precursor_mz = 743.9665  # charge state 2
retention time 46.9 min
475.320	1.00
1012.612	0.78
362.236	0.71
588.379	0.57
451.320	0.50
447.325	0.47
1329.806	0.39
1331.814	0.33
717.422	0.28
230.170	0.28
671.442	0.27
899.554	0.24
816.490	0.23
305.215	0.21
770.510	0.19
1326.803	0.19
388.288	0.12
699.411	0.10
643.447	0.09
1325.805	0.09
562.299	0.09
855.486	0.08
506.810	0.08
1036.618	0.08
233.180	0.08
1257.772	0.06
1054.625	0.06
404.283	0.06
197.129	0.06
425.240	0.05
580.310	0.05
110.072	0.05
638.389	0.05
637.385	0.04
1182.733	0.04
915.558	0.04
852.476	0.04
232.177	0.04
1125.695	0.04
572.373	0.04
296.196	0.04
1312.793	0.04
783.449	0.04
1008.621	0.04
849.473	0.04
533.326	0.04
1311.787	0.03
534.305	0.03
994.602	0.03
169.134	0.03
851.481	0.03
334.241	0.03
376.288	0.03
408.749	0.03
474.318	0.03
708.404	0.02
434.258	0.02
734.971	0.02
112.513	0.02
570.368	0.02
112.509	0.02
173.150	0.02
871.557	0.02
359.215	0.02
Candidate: [+304.2071]-GIPVVEHK[+304.2071]
How sure: very strong
Modifications: a TMTpro tag on the N-terminus and a TMTpro tag on K8 | Monoisotopic mass: 1485.9164 Da | Backbone bonds with an ion: 7 of 7 | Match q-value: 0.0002 | Neutral mass: 1485.918 Da
Assignments:
110.072  H immonium
169.134  int. PV-CO
197.129  int. PV
296.196  int. PVV
305.215  intact tag
334.241  a1
362.236  b1
408.749  y4++
425.240  int. PVVE
447.325  a2
451.320  y1
475.320  b2
506.810  y6++
562.299  int. PVVEH
570.368  y2-H2O
572.373  b3
588.379  y2
643.447  a4
671.442  b4
699.411  y3-H2O
717.422  y3
770.510  b5
816.490  y4
871.557  a6
899.554  b6
915.558  y5
994.602  y6-H2O
1008.621  a7
1012.612  y6
1036.618  b7
1125.695  y7

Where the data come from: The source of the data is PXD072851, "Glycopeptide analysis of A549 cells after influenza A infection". Host proteins cross-linked to influenza A haemagglutinin were knocked down by siRNA in A549 cells, and the effect on the host proteome and on haemagglutinin glycosylation after infection was measured. Full proteome and glycopeptide-enriched samples were TMT-labelled, pooled and pre-fractionated before LC-MS/MS; these runs are full-proteome fractions of one TMT set. Proteins were subjected to digestion with trypsin. The data were collected using HCD fragmentation.